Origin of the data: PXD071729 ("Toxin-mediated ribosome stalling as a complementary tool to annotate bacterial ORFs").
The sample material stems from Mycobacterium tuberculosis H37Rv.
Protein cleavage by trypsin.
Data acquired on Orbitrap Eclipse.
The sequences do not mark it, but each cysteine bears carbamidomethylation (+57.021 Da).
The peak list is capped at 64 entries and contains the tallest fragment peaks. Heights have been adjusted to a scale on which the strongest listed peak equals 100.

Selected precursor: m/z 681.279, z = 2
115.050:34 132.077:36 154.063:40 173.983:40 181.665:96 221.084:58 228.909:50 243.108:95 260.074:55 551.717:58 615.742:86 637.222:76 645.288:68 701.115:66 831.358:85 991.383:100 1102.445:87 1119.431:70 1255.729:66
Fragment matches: 645.288 -> y(6) | 831.358 -> y(7) | 991.383 -> y(8) | 1119.431 -> y(9) | 243.108 -> b(2) | 551.717 -> y(9)-NH3^2+ | 615.742 -> y(10)-NH3^2+
Peptide call: NQQCWCGSGHK
Confidence: high, 90%
Calculated monoisotopic mass: 1360.5401 Da
Bonds covered: 4 of 10
From protein: Conserved protein (Rv1944c, P95270)
Organism: Mycobacterium tuberculosis
Precursor neutral mass: 1360.543 Da
Residues the ladder does not order: N1-Q2, C6-K11